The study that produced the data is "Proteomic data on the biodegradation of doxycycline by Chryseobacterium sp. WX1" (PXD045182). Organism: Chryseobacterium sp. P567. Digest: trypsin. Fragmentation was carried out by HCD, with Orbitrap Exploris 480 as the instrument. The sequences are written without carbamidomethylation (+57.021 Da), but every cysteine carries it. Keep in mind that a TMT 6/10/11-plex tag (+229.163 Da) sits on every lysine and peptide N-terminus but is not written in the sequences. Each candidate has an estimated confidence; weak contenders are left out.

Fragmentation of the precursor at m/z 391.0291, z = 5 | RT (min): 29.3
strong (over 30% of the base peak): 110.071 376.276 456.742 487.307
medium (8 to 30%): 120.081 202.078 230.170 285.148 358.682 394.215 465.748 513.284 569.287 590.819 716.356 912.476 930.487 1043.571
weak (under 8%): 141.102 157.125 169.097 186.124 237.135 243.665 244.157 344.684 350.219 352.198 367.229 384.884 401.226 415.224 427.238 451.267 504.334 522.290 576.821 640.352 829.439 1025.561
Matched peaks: y1 at 376.28 | y2 at 504.33 | b1 at 367.23 | b3 at 569.29 | b3++ at 285.15 | b4 at 716.36 | b4++ at 358.68 | b5 at 829.44 | b5++ at 415.22 | b6 at 930.49 | b6++ at 465.75 | b7 at 1043.57 | b7++ at 522.29 | b8++ at 590.82 | b8+++ at 394.22 | b9++ at 640.35 | b9+++ at 427.24 | y2-NH3 at 487.31 | y2-NH3++ at 244.16 | b6-H2O at 912.48 | b6-H2O++ at 456.74 | b7-H2O at 1025.56 | b7-H2O++ at 513.28 | internal-PA-CO at 141.10 | internal-PA at 169.10 | internal-HV at 237.14 | internal-LHV at 350.22 | internal-TLH at 352.20 | internal-TLHV at 451.27 | imm H at 110.07 | imm F at 120.08 | tag ion at 230.17
ID: HSDFITLHVPAQK
Assignment confidence: 60%
Other contenders: HSDFITIHVPAQK - 40%